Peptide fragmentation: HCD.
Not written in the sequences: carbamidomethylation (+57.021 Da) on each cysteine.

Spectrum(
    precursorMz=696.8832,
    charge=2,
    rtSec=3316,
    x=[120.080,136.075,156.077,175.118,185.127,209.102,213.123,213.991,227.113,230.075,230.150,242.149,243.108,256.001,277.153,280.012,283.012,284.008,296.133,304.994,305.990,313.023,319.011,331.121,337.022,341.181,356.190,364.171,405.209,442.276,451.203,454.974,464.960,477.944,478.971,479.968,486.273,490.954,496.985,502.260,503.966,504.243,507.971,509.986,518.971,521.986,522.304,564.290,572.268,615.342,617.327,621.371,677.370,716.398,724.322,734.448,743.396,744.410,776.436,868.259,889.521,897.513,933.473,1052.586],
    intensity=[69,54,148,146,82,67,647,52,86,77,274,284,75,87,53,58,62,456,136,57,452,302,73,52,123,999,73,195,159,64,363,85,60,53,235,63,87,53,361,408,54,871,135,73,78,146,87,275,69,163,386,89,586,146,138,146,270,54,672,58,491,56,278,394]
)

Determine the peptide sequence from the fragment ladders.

Precursor m/z 696.8832, charge 2+, neutral mass 1391.752 Da.

y-ion ladder, read starting at the C-terminus, from H2O plus a proton (19.018):
y1 156.077: +137.059 = H
y2 227.113: +71.036 = A
y3 364.171: +137.058 = H
y4 451.203: +87.032 = S
y5 564.290: +113.087 = L/I
y6 677.370: +113.080 = L/I
y7 776.436: +99.066 = V
y8 889.521: +113.085 = L/I
y9 1052.586: +163.065 = Y
Interval from the last y ion to the full peptide (MH+): 340.17 = an unread stretch

We read the b series from the N-terminus, starting from a proton (1.007):
b? 213.123: +212.116 = an unread stretch
b? 341.181: +128.058 = Q
b? 504.243: +163.062 = Y
b? 617.327: +113.084 = L/I
b? 716.398: +99.071 = V

So far the sequence reads [212.116 Da]QYLVLLSHAH, with masses in place of the unread parts. I and L are not distinguished.

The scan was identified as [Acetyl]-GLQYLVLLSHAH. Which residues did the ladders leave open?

212.116 Da is [Acetyl]-GL, whose residues add up to 212.116.
The whole peptide comes to 1391.756 Da, against 1391.752 measured.

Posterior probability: 99%
Labelled peaks:
ion	m/z
b3+	341.181
b4+	504.243
y7+	776.436
b2+	213.123
y6+	677.370
y8+	889.521
y9+	1052.586
b5+	617.327
y4+	451.203
internal-LQ	242.149
y5+	564.290
y3+	364.171
internal-LQY	405.209
y1+	156.077
b6+	716.398
internal-SHA	296.133
y2+	227.113
a2+	185.127
y2-H2O+	209.102
Y immonium	136.075
internal-YL	277.153